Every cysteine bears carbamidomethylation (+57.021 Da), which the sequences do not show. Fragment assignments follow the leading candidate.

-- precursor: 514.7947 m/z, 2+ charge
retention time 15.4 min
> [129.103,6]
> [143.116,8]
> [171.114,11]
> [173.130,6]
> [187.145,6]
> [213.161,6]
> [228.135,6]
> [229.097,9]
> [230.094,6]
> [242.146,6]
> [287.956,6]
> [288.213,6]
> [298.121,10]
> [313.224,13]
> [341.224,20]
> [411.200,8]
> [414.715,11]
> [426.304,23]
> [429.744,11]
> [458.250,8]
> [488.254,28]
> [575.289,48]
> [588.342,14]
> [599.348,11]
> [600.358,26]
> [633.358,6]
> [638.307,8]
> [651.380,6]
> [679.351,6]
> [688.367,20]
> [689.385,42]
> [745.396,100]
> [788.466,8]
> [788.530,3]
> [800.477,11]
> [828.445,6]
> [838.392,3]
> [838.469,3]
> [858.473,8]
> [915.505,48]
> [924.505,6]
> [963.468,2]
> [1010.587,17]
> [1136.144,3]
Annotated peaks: {"y(7)": 745.396, "y(9)": 915.505, "y(5)": 575.289, "y(4)": 488.254, "b(4)": 341.224, "y(6)": 688.367, "a(4)": 313.224, "b(2)": 171.114, "y(8)++": 429.744, "a(2)": 143.116, "y(9)++": 458.250, "y(8)": 858.473, "int. GLG": 228.135, "b(7)-H2O": 651.380}
Interpretation: LGLGLSQANR (99%)
PTMs: none; Molecular formula: C43H77N15O14; Calculated mass: 1027.5774 Da; Residues whose order the peaks leave open: Q7-R10

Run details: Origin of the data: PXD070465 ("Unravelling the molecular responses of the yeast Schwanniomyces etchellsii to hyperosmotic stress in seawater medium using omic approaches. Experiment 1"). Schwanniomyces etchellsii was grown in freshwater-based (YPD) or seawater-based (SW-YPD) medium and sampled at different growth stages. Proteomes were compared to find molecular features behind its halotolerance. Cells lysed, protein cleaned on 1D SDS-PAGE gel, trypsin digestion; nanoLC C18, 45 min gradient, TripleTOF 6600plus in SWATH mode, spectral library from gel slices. Conditions of this sample: organism: Schwanniomyces etchellsii; strain: CECT 11406; material: yeast cells. The proteins underwent trypsin digestion. Instrument of acquisition: TripleTOF 6600+.